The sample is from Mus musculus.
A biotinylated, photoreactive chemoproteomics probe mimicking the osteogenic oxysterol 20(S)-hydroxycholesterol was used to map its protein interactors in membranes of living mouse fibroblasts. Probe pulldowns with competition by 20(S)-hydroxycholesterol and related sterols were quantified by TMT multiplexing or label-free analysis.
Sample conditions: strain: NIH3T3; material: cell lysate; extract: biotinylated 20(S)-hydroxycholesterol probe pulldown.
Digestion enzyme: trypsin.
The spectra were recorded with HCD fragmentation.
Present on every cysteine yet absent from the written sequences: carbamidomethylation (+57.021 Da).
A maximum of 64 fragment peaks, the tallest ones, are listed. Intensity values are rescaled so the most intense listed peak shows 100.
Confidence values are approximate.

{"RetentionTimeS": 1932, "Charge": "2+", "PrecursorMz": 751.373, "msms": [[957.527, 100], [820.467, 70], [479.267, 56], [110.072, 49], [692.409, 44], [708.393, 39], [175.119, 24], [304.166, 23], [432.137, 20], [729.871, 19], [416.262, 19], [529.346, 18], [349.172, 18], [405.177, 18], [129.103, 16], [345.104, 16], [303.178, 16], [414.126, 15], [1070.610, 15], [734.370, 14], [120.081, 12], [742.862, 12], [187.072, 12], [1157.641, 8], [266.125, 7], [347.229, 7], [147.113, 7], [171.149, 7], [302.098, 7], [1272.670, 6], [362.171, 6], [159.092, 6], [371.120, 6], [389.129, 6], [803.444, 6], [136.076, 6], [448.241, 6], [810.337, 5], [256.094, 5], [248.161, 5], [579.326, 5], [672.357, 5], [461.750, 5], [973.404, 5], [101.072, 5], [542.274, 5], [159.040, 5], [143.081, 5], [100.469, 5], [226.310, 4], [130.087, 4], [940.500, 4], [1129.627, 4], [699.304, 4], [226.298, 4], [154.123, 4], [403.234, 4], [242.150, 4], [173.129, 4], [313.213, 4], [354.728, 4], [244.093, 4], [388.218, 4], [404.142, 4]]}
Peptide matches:
1. [Carbamyl]-DADSIHQYLLQR, probability 90%
Formula: C64H100N20O22
Explained intensity: 66%
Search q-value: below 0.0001
Protein match: Puromycin-sensitive aminopeptidase (Npepps, Q11011)
Protein's organism: Mus musculus
Residues the ladder does not order: none
Assignments: 175.119 -> y1, 303.178 -> y2, 416.262 -> y3, 529.346 -> y4, 692.409 -> y5, 820.467 -> y6, 957.527 -> y7, 479.267 -> y7++, 1070.610 -> y8, 1157.641 -> y9, 579.326 -> y9++, 1272.670 -> y10, 672.357 -> y11++, 159.040 -> b1, 345.104 -> b3, 432.137 -> b4, 810.337 -> b7, 973.404 -> b8, 803.444 -> y6-NH3, 940.500 -> y7-NH3, 414.126 -> b4-H2O, 404.142 -> a4, 742.862 -> p-NH3++, 187.072 -> internal AD, 242.150 -> internal LQ, 266.125 -> internal HQ, 542.274 -> internal IHQY, 101.072 -> immonium Q, 110.072 -> immonium H, 136.076 -> immonium Y